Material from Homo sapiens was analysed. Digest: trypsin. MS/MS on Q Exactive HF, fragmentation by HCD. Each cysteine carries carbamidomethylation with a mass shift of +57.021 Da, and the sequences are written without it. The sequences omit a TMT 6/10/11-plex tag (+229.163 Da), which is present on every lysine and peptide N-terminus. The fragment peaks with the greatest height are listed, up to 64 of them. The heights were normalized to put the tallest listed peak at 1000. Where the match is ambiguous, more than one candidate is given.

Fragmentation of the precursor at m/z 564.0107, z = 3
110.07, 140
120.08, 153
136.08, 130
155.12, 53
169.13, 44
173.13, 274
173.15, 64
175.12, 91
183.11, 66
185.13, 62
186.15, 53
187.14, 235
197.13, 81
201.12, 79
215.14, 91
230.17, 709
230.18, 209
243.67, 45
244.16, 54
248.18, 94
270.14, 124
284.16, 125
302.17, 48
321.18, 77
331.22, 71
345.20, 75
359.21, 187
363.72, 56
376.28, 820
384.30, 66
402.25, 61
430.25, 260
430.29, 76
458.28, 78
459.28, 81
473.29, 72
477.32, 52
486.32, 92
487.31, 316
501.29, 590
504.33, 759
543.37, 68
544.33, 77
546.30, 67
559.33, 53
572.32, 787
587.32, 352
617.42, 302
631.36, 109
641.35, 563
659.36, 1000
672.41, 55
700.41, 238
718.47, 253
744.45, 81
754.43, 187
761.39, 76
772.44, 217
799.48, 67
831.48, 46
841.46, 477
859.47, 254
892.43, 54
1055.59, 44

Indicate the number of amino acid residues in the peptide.
12 residues long.

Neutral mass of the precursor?
1689.010 Da, calculated as (m/z − 1.00728) × 3.

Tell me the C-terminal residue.
Lysine, written K.

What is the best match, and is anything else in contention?
1) EAAASLSLTLQK (prob. 99%)

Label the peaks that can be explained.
[(173.13, "int SL-CO"), (183.11, "int SL-H2O"), (187.14, "int LT-CO"), (197.13, "int LT-H2O"), (201.12, "int SL"), (215.14, "int LT"), (230.17, "intact tag"), (244.16, "y(2)-NH3^2+"), (284.16, "int SLT-H2O"), (302.17, "int SLT"), (331.22, "a(1)"), (359.21, "b(1)"), (376.28, "y(1)"), (402.25, "a(2)"), (430.25, "b(2)"), (473.29, "a(3)"), (486.32, "y(2)-H2O"), (487.31, "y(2)-NH3"), (501.29, "b(3)"), (504.33, "y(2)"), (544.33, "a(4)"), (572.32, "b(4)"), (617.42, "y(3)"), (631.36, "a(5)"), (641.35, "b(5)-H2O"), (659.36, "b(5)"), (718.47, "y(4)"), (744.45, "a(6)"), (754.43, "b(6)-H2O"), (772.44, "b(6)"), (831.48, "a(7)"), (841.46, "b(7)-H2O"), (859.47, "b(7)"), (1055.59, "b(9)-H2O")]